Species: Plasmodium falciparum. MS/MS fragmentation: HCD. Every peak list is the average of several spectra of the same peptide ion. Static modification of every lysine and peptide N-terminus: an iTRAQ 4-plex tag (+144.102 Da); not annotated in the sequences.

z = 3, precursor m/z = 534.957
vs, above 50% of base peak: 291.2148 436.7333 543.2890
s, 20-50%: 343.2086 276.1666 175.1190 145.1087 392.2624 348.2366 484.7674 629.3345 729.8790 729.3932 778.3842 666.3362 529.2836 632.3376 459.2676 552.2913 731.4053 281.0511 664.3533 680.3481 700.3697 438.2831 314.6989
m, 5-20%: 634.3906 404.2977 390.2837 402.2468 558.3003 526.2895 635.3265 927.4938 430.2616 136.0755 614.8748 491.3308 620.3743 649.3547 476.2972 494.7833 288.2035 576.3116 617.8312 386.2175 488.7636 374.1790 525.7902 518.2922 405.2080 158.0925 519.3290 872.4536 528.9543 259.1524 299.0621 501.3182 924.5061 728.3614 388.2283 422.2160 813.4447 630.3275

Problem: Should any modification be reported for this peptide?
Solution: Negative.

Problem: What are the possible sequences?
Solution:
  VIRDEDVNIETR | 99%

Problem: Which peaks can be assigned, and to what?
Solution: y1 = 175.1190, y2 = 276.1666, y3 = 405.2080, y4 = 518.2922, y5 = 632.3376, y6 = 731.4053, y11(2+) = 680.3481, b4(2+) = 314.6989, b6 = 872.4536, b6(2+) = 436.7333, b8(2+) = 543.2890, b10(2+) = 664.3533, y1-NH3 = 158.0925, prec-H2O(3+) = 528.9543, prec-NH3(3+) = 529.2836, intact tag = 145.1087

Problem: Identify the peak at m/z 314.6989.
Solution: Peak m/z 314.6989 -> b4(2+): the first 4 residues (VIRD), charge 2+.